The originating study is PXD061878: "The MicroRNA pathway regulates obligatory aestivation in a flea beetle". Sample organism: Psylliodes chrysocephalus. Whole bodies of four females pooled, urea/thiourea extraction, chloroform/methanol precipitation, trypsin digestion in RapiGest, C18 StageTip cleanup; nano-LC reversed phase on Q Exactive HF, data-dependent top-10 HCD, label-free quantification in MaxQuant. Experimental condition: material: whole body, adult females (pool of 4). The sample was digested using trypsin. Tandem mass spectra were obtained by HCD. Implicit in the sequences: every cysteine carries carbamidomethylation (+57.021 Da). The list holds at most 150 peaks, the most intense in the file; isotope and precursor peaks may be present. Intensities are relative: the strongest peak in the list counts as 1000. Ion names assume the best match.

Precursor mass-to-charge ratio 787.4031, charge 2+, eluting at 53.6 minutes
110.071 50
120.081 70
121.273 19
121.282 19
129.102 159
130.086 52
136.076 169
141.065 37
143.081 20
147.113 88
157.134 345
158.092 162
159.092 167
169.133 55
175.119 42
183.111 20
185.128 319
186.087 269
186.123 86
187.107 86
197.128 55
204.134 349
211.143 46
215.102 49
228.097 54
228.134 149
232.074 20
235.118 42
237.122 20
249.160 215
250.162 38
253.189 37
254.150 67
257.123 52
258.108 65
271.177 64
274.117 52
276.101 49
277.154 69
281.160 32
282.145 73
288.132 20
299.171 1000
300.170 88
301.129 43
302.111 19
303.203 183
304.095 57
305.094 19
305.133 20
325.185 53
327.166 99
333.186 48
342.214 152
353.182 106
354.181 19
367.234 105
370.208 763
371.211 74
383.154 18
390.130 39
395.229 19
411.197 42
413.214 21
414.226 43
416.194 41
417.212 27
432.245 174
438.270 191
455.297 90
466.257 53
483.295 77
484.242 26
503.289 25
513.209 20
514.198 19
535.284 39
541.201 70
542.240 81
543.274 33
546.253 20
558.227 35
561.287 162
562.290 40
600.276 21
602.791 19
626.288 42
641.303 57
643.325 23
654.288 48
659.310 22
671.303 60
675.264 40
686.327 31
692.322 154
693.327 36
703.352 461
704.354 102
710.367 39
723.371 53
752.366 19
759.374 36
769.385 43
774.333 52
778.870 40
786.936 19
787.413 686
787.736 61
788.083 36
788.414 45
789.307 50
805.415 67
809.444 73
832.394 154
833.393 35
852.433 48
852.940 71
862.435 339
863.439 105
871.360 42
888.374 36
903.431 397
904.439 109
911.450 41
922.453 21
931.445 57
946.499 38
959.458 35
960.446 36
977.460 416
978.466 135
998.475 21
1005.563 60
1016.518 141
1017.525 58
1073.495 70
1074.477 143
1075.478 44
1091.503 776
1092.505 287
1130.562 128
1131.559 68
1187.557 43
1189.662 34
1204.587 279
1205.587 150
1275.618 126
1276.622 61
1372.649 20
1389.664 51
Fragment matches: y(1) (147.113); y(2) (204.134); y(3) (303.203); y(4) (432.245); y(5) (561.287); y(6) (692.322); y(7) (805.415); y(8) (862.435); y(9) (977.460); y(10) (1091.503); y(10)++ (546.253); y(11) (1204.587); y(12) (1275.618); y(13) (1389.664); b(2) (185.128); b(3) (299.171); b(4) (370.208); b(5) (483.295); b(8) (769.385); y(1)-H2O (129.102); y(1)-NH3 (130.086); y(2)-H2O (186.123); y(2)-NH3 (187.107); y(5)-H2O (543.274); y(9)-H2O (959.458); y(10)-H2O (1073.495); y(10)-NH3 (1074.477); y(11)-NH3 (1187.557); y(13)-NH3 (1372.649); y(13)-H2O++ (686.327); b(3)-H2O (281.160); b(3)-NH3 (282.145); b(4)-NH3 (353.182); a(2) (157.134); a(3) (271.177); a(4) (342.214); a(5) (455.297); internal NA-CO (158.092); internal NA (186.087); internal LN (228.134); internal MEE (390.130); internal NALN (413.214); b(4) isotope (371.211); y(5) isotope (562.290); y(6) isotope (693.327); y(8) isotope (863.439); y(9) isotope (978.466); y(10)-NH3 isotope (1075.478); y(10) isotope (1092.505); y(11) isotope (1205.587); y(12) isotope (1276.622)
First choice: ALNALNN(deam)GLMEEVGK
Est. probability: 90%
PTMs: deamidation on N7
Theoretical neutral mass: 1572.7818 Da
Error: +6.3 ppm
Protein match: Probable enoyl-CoA hydratase, mitochondrial (PSYICH_LOCUS2354, A0A9P0G7N4)
Residues: 64-78
Protein's organism: Psylliodes chrysocephalus
Neutral mass: 1572.792 Da
Order taken from the database: A1-L2